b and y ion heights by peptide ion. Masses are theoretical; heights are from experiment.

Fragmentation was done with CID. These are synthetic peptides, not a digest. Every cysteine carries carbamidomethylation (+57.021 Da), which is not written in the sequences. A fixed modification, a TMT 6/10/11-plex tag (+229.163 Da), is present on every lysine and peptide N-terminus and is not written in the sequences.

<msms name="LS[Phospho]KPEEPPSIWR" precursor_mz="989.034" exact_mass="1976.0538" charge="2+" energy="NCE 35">
<mz>343.254 361.198 442.735 474.282 507.256 510.253 555.783 561.314 658.367 660.354 708.881 734.411 755.420 808.939 817.911 867.510 884.462 1013.505 1093.606 1110.558 1222.648 1467.816 1802.949</mz>
<intensity>3 2 2 3 21 1 1 2 2 2 2 7 100 2 4 6 17 5 8 36 43 14 2</intensity>
<ann>"b1" "y2" "y7(2+)" "y3" "y8(2+)" "b2" "y9(2+)" "y4" "y5" "b7(2+)" "b8(2+)" "y10(2+)" "y6" "b10(2+)" "y11(2+)" "b3" "y7" "y8" "b5" "y9" "b6" "y10" "b11"</ann>
</msms>

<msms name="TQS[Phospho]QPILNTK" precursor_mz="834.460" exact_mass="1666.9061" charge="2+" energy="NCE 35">
<mz>331.218 376.276 409.271 457.797 459.276 477.323 591.366 605.326 626.275 669.355 704.450 754.333 817.534 914.587 964.470 1042.646 1077.554 1191.597 1209.644 1292.645</mz>
<intensity>11 58 3 8 24 19 20 14 2 5 34 27 100 78 12 34 11 13 9 7</intensity>
<ann>"b1" "y1" "y5(2+)" "y6(2+)" "b2" "y2" "y3" "y8(2+)" "b3" "y9(2+)" "y4" "b4" "y5" "y6" "b6" "y7" "b7" "b8" "y8" "b9"</ann>
</msms>

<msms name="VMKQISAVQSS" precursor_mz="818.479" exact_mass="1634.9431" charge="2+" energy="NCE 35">
<mz>321.140 329.239 460.279 529.843 573.359 608.878 658.412 722.442 765.958 945.596 1058.680 1145.712 1176.679 1216.749 1307.719 1315.817</mz>
<intensity>1 4 2 13 21 51 71 100 42 5 8 3 2 5 4 9</intensity>
<ann>"y3" "b1" "b2" "b5(2+)" "b6(2+)" "b7(2+)" "b8(2+)" "b9(2+)" "b10(2+)" "b4" "b5" "b6" "y9" "b7" "y10" "b8"</ann>
</msms>

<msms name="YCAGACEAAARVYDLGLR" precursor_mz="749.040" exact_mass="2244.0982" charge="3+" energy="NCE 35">
<mz>393.234 458.309 496.288 553.264 573.336 602.844 624.301 667.365 681.323 705.826 736.399 752.360 811.409 835.467 836.892 846.928 894.406 912.391 926.943 950.948 979.459 1036.001 1041.433 1112.470</mz>
<intensity>1 39 1 2 2 9 2 2 4 5 7 1 2 3 3 1 100 2 5 3 7 8 4 1</intensity>
<ann>"b1" "y4" "y8(2+)" "b2" "y5" "y11(2+)" "b3" "y12(2+)" "b4" "b11(2+)" "y6" "b5" "y15(2+)" "y7" "b13(2+)" "y16(2+)" "b14(2+)" "b6" "y17(2+)" "b15(2+)" "b16(2+)" "b17(2+)" "b7" "b8"</ann>
</msms>